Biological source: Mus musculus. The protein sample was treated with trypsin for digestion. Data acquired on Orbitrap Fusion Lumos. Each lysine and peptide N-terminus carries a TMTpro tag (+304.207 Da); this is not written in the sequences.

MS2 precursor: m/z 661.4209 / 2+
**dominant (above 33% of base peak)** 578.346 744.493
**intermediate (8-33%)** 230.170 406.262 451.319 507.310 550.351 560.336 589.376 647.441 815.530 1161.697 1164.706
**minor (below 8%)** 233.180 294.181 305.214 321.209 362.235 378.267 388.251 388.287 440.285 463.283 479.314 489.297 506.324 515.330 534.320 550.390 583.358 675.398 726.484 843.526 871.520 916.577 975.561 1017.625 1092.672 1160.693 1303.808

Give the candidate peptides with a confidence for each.
TTAPPVK 99%

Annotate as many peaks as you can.
* 294.181 = int. PPV
* 305.214 = cleaved tag
* 378.267 = a1
* 406.262 = b1
* 451.319 = y1
* 479.314 = a2
* 489.297 = b2-H2O
* 507.310 = b2
* 550.351 = a3
* 550.390 = y2
* 560.336 = b3-H2O
* 578.346 = b3
* 647.441 = y3
* 675.398 = b4
* 726.484 = y4-H2O
* 744.493 = y4
* 815.530 = y5
* 843.526 = a6
* 871.520 = b6
* 916.577 = y6

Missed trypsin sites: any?
None.

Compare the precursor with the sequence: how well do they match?
Theory gives m/z 661.4204; the error is then +0.8 ppm.

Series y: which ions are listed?
y1, y2, y3, y4, y5 and y6.

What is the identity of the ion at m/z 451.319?
m/z: 451.319 | Ion: y1 | Description: the last residue (K), charge 1+